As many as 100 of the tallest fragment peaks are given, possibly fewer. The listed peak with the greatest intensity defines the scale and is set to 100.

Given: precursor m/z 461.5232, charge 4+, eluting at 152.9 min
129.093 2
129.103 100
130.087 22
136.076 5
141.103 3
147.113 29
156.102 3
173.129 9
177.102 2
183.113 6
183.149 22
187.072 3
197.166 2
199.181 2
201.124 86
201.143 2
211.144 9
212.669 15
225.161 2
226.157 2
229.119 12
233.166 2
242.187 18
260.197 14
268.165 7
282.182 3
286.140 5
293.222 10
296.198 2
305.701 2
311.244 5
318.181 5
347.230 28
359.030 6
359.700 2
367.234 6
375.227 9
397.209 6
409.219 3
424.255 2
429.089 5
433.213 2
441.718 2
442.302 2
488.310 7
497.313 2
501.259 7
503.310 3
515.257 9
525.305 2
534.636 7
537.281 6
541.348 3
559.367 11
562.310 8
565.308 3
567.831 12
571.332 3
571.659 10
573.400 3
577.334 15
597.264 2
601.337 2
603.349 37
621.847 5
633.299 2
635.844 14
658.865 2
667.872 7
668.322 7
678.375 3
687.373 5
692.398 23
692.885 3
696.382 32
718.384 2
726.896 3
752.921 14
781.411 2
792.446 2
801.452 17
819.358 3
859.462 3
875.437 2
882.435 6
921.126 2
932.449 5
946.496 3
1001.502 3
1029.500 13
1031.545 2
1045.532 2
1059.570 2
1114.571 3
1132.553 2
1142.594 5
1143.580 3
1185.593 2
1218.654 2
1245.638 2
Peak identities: 129.103: y1-18, 130.087: y1-17, 147.113: y1, 225.161: b2-17, 242.187: b2, 260.197: y2, 268.165: int PLG, 311.244: a3, 347.230: y3, 397.209: int PLGE, 442.302: y4-18, 503.310: y8(2+), 534.636: y14(3+), 562.310: b10(2+), 567.831: y9(2+), 573.400: y5, 577.334: y15(3+), 603.349: y10(2+), 635.844: b11(2+), 658.865: y11-18(2+), 667.872: y11(2+), 687.373: y12-18(2+), 696.382: y12(2+), 752.921: y13(2+), 792.446: b14(2+), 801.452: y14(2+)
First choice: LKPLGEAEREFILSLK
Confidence: secure, 99%
PTMs: none; Elemental formula: C85H143N21O24; Monoisotopic mass: 1842.0615 Da; Intensity explained: 49%; Backbone bonds with an ion: 13 of 15; Protein: Neurolysin, mitochondrial (Nln, Q91YP2); Location: 326-341; Observed mass: 1842.064 Da; Stretches of unproven order: R9-E10

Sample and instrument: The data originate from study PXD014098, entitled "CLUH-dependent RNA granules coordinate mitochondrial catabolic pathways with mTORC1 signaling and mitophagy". Species of origin: Mus musculus. Recorded for this sample: material: primary hepatocytes; genotype: liver-specific Cluh knockout. Protease: trypsin. How were the spectra acquired? On Q Exactive, using HCD.